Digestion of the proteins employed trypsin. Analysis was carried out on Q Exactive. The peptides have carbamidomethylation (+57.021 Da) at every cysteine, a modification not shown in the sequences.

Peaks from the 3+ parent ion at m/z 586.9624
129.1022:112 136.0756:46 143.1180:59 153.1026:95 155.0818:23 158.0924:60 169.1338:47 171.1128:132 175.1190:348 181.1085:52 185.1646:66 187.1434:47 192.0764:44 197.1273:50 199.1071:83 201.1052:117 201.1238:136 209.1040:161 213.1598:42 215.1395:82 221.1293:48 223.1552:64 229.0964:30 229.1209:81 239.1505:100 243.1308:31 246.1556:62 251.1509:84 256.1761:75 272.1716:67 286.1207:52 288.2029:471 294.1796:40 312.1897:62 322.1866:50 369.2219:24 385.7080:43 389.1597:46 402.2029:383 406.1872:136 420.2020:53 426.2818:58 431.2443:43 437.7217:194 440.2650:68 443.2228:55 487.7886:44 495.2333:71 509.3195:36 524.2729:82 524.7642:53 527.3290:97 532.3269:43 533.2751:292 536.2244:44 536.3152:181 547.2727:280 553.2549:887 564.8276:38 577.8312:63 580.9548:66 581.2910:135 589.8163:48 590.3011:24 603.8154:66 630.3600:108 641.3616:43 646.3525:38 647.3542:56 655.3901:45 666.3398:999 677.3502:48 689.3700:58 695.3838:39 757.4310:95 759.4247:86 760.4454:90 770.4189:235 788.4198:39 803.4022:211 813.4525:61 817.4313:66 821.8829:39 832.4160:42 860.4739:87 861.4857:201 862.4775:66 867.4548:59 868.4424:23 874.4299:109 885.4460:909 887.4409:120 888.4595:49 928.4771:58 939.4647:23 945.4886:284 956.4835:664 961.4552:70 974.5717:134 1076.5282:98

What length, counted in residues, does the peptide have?
Residue count: 15.

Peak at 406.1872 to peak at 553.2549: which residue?
They sit 147.0677 apart, and that matches phenylalanine (F) (residue mass 147.0684).

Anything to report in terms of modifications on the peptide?
The answer is no.

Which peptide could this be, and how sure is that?
VRGLTQDDAHLFCAR [0.99]

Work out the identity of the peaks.
y5 666.3398 | b8 885.4460 | y4 553.2549 | b9 956.4835 | y6++ 402.2029 | y1 175.1190 | b10++ 547.2727 | b7 770.4189 | y6 803.4022 | y7++ 437.7217 | internal AH 209.1040 | y3 406.1872 | parent-NH3+++ 581.2910 | internal GL 171.1128 | y7 874.4299 | b2-NH3 239.1505 | b5 527.3290 | internal HL 251.1509 | internal LT 215.1395 | b2 256.1761 | y8++ 495.2333 | parent-H2O+++ 580.9548 | b11++ 603.8154 | internal HL-CO 223.1552 | y2 246.1556 | y1-NH3 158.0924 | internal GL-CO 143.1180 | b4 426.2818 | b8++ 443.2228 | internal AH-CO 181.1085 | internal AHL 322.1866 | internal LT-H2O 197.1273 | b12++ 677.3502 | internal LT-CO 187.1434 | y3-NH3 389.1597 | b6 655.3901 | y4-NH3 536.2244 | b7++ 385.7080 | y14-NH3++ 821.8829 | b5-H2O 509.3195 | b9-NH3 939.4647

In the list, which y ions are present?
y1, y2, y3, y4, y5, y6, y7 and y8.